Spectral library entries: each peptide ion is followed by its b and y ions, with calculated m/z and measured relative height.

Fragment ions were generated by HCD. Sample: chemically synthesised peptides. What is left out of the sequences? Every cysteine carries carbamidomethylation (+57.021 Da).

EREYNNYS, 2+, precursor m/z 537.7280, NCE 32
969.406:40 b_7
806.343:999 b_6
789.305:140 y_6
692.300:310 b_5
578.257:100 b_4
485.207:70 b_7²⁺
415.194:30 b_3
403.675:60 b_6²⁺
286.151:30 b_2
269.113:70 y_2
106.050:50 y_1

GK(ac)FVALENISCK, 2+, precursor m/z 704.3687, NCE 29
1180.603:569 y_10
1033.535:480 y_9
1014.562:20 b_9
934.466:759 y_8
863.429:350 y_7
787.435:30 b_7
750.345:250 y_6
658.392:30 b_6
621.302:180 y_5
545.308:60 b_5
507.260:80 y_4
474.271:90 b_4
394.175:270 y_3
375.203:619 b_3
307.143:100 y_2
228.134:999 b_2
147.113:40 y_1

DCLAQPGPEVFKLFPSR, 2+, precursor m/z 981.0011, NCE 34
1572.853:60 y_14
1501.816:60 y_13
1373.758:999 y_12
1276.705:110 y_11
1219.683:100 y_10
993.588:80 y_8
894.520:100 y_7
747.451:40 y_6
687.382:330 y_12²⁺
638.856:60 y_11²⁺
619.356:60 y_5
506.272:120 y_4
460.186:160 b_4
389.149:370 b_3
359.204:130 y_3
276.065:360 b_2
175.119:190 y_1

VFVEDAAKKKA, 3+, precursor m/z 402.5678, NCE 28
860.484:210 y_8
731.441:180 y_7
616.414:70 y_6
553.814:749 y_10²⁺
545.377:50 y_5
480.280:999 y_9²⁺
474.340:40 y_4
430.745:240 y_8²⁺
366.224:90 y_7²⁺
346.245:40 y_3
308.711:40 y_6²⁺
247.144:260 b_2
218.150:80 y_2

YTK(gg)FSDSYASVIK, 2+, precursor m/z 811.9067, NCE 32
1358.695:150 y_11
1116.557:999 y_10
1106.479:30 b_8
969.489:829 y_9
943.416:20 b_7
882.457:150 y_8
767.430:190 y_7
730.375:100 y_12²⁺
679.851:200 y_11²⁺
654.325:50 b_4
517.334:130 y_5
507.256:260 b_3
472.211:30 b_7²⁺
446.297:210 y_4
359.265:70 y_3
265.118:80 b_2
260.197:250 y_2
147.113:220 y_1

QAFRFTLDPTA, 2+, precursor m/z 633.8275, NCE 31
1067.552:40 y_9
979.500:999 b_8
864.473:160 b_7
751.389:50 b_6
650.341:20 b_5
589.304:30 b_10²⁺
538.780:30 b_9²⁺
503.272:30 b_4
490.253:80 b_8²⁺
403.182:70 y_4
288.155:609 y_3
200.103:30 b_2
191.103:100 y_2

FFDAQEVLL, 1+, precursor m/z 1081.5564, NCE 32
837.378:70 b_7
738.309:350 b_6
609.267:220 b_5
481.208:300 b_4
410.171:999 b_3
295.144:270 b_2
245.186:30 y_2

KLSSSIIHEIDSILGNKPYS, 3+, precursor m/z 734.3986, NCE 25
1093.552:148 y_10
1048.573:185 b_19²⁺
1037.047:333 y_19²⁺
980.505:592 y_18²⁺
978.525:185 y_9
918.515:407 b_17²⁺
891.493:148 y_8
854.467:148 b_16²⁺
797.446:259 b_15²⁺
778.409:851 y_7
768.935:999 b_14²⁺
736.873:259 y_13²⁺
712.393:703 b_13²⁺
665.325:925 y_6
655.851:444 b_12²⁺
612.335:555 b_11²⁺
554.822:481 b_10²⁺
498.280:629 b_9²⁺
494.261:74 y_4
433.758:259 b_8²⁺
366.166:592 y_3
242.186:148 b_2
106.050:185 y_1

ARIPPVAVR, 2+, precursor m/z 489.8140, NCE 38
804.509:80 b_8
751.482:380 y_7
705.441:360 b_7
638.398:999 y_6
634.404:210 b_6
541.346:260 y_5
454.295:30 y_8²⁺
444.293:60 y_4
353.224:30 b_7²⁺
345.224:50 y_3
341.230:150 b_3
319.703:350 y_6²⁺
317.705:20 b_6²⁺
274.187:30 y_2
271.176:80 y_5²⁺
268.171:110 b_5²⁺
228.146:390 b_2
219.645:60 b_4²⁺
175.119:659 y_1